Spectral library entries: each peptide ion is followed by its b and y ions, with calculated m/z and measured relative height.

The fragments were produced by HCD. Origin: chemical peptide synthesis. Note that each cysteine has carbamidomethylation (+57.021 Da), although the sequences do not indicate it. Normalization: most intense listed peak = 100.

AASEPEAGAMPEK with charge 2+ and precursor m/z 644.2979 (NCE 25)
143.08 10 b2
147.11 2 y1
230.11 10 b3
359.16 15 b4
373.21 18 y3
465.22 66 y9++
504.25 5 y4
529.74 2 y10++
573.26 4 y11++
575.29 2 y5
585.25 1 b6
608.78 2 y12++
632.31 9 y6
656.29 2 b7
703.34 7 y7
784.35 2 b9
832.39 4 y8
915.39 5 b10
929.44 100 y9
1058.48 5 y10
1145.51 11 y11

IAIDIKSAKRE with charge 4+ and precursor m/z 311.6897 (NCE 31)
148.06 2 y1
185.13 11 b2
277.84 7 y7+++
295.67 6 y5++
304.16 4 y2
359.71 48 y6++
416.26 27 y7++
432.26 7 y3
473.77 43 y8++
503.29 19 y4
530.31 9 y9++
590.33 100 y5
718.42 37 y6

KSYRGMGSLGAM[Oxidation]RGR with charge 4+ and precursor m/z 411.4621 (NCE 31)
332.17 2 y6++
460.74 5 y9++
476.57 12 y13+++
505.58 100 y14+++
554.78 5 b11++
592.32 5 b5

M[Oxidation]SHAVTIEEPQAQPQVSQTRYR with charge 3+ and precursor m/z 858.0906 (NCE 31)
175.12 4 y1
372.13 11 b3
443.17 18 b4
542.24 13 b5
567.80 9 y9++
631.83 2 y10++
643.29 2 b6
779.91 48 y13++
844.43 19 y14++
908.95 26 y15++
965.49 26 y16++
1014.46 7 b9
1016.02 100 y17++
1065.55 95 y18++
1101.07 82 y19++
1134.60 7 y9
1169.60 9 y20++
1213.11 4 y21++

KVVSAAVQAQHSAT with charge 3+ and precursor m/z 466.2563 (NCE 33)
120.07 39 y1
191.10 2 y2
228.17 3 b2
278.68 3 b6++
307.65 2 y6++
327.24 6 b3
328.21 2 b7++
371.68 2 y7++
415.19 21 y4
421.21 3 y8++
485.31 23 b5
543.25 5 y5
556.35 100 b6
560.32 3 b11++
603.83 4 b12++
614.29 20 y6
655.41 19 b7
742.35 10 y7
783.47 3 b8
841.42 1 y8
982.57 2 b10

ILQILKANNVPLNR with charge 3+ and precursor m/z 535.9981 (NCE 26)
175.12 2 y1
227.18 26 b2
250.15 13 y4++
289.16 1 y2
355.23 17 b3
402.25 2 y3
468.32 4 b4
499.30 100 y4
504.81 11 b9++
513.30 10 y9++
554.35 3 b10++
569.84 20 y10++
581.40 2 b5
598.37 3 y5
626.38 34 y11++
690.41 82 y12++
712.41 2 y6
746.95 19 y13++
826.45 2 y7
894.58 1 b8
897.49 6 y8
1008.62 9 b9
1025.59 2 y9
1107.69 1 b10
1138.67 1 y10

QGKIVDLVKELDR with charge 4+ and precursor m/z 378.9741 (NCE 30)
175.12 53 y1
290.15 24 y2
314.18 10 b3
330.69 48 y5++
380.22 38 y6++
403.23 52 y3
427.27 4 b4
436.76 23 y7++
462.28 2 y12+++
494.28 56 y8++
532.27 100 y4
543.81 14 y9++
600.35 9 y10++
660.37 88 y5
759.44 23 y6
872.52 2 y7
987.55 3 y8

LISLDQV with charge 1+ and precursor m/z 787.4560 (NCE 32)
227.18 90 b2
246.14 42 y2
314.21 100 b3
361.17 34 y3
427.29 8 b4
542.32 29 b5
561.29 17 y5
670.38 10 b6

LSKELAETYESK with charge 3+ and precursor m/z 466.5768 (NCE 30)
147.11 21 y1
201.12 12 b2
234.14 100 y2
263.63 7 y4++
314.15 8 y5++
329.22 3 b3
363.19 32 y3
458.26 27 b4
526.25 73 y4
571.34 23 b5
599.30 26 y10++
627.30 98 y5
642.38 26 b6
642.82 50 y11++
756.34 61 y6
771.42 10 b7
827.38 36 y7
940.46 24 y8
1069.50 40 y9

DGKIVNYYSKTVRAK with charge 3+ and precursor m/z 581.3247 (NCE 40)
147.11 69 y1
173.06 11 b2
218.15 16 y2
301.15 16 b3
351.73 8 y6++
374.25 10 y3
395.25 7 y7++
414.23 27 b4
473.32 25 y4
476.78 8 y8++
513.30 16 b5
558.31 13 y9++
574.37 96 y5
615.34 23 y10++
627.35 18 b6
664.87 26 y11++
702.46 38 y6
721.41 23 y12++
789.49 100 y7
952.56 42 y8
1115.62 16 y9
1229.66 8 y10

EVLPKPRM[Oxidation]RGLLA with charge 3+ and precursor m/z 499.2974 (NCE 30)
229.12 16 b2
342.20 1 b3
465.27 7 y8++
529.32 6 y9++
577.84 100 y10++
634.39 36 y11++
647.38 2 b11++
683.92 4 y12++

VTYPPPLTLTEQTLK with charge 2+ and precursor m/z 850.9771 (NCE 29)
147.11 2 y1
201.12 2 b2
461.24 2 b4
489.30 1 y4
572.33 7 y10++
620.86 42 y11++
669.39 100 y12++
719.39 2 y6
750.92 7 y13++
832.48 2 y7
933.53 4 y8
1046.61 1 y9
1143.66 13 y10
1240.71 21 y11
1337.77 15 y12
1500.83 1 y13

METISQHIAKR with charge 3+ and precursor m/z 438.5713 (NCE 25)
175.12 4 y1
261.09 19 b2
303.21 1 y2
312.70 3 y5++
362.14 3 b3
374.25 6 y3
420.25 24 y7++
476.79 16 y8++
487.34 5 y4
527.31 100 y9++
591.83 52 y10++
624.39 5 y5
752.45 1 y6
839.48 7 y7